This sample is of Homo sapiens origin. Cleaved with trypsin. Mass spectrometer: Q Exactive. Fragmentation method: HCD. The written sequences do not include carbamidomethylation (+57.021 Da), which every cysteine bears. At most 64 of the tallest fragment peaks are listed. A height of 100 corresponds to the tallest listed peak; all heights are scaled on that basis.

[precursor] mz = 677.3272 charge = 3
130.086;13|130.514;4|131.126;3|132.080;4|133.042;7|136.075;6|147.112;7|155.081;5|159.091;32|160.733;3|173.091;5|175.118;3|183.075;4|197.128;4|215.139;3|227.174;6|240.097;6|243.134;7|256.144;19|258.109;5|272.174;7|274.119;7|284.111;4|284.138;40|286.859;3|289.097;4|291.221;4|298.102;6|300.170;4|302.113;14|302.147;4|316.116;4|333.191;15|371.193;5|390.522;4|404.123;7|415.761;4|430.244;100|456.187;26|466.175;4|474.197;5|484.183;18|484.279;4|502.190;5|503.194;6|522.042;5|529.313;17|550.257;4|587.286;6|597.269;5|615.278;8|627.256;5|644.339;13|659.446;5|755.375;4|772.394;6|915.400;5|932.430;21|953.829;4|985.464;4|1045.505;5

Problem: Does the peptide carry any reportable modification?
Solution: None.

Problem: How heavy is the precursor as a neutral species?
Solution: 2028.960 Da, which is the difference m/z − 1.00728 multiplied by 3.

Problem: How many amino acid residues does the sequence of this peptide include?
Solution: Residues: 16.

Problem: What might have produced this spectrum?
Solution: EADWILEQLCQDVPWK
Probability correct: 0.99
Not ruled out: nothing close

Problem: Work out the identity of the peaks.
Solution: 430.244 -> y3+ | 284.138 -> internal PW | 159.091 -> imm(W) | 932.430 -> y7+ | 256.144 -> internal PW-CO | 484.183 -> b4-H2O+ | 529.313 -> y4+ | 333.191 -> y2+ | 302.113 -> internal DW | 130.086 -> y1-NH3+ | 644.339 -> y5+ | 615.278 -> b5+ | 272.174 -> internal WI-CO | 243.134 -> internal LE | 274.119 -> internal DW-CO | 147.112 -> y1+ | 133.042 -> imm(C(cam)) | 404.123 -> internal CQD | 587.286 -> y9++ | 240.097 -> internal EQ-H2O | 298.102 -> b3-H2O+ | 503.194 -> internal CQDV | 772.394 -> y6+ | 227.174 -> internal IL | 502.190 -> b4+ | 474.197 -> a4+ | 258.109 -> internal EQ | 1045.505 -> y8+ | 597.269 -> b5-H2O+ | 371.193 -> internal LEQ | 915.400 -> y7-NH3+ | 173.091 -> a2+ | 197.128 -> internal VP | 484.279 -> internal ILEQ | 755.375 -> y6-NH3+ | 985.464 -> b8+ | 300.170 -> internal WI | 183.075 -> b2-H2O+ | 289.097 -> internal CQ | 316.116 -> b3+ | 215.139 -> internal LE-CO

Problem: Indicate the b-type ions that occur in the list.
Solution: b3, b4, b5 and b8.

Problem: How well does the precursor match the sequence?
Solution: The calculated m/z equals 677.3278; accordingly, the error equals -0.9 ppm.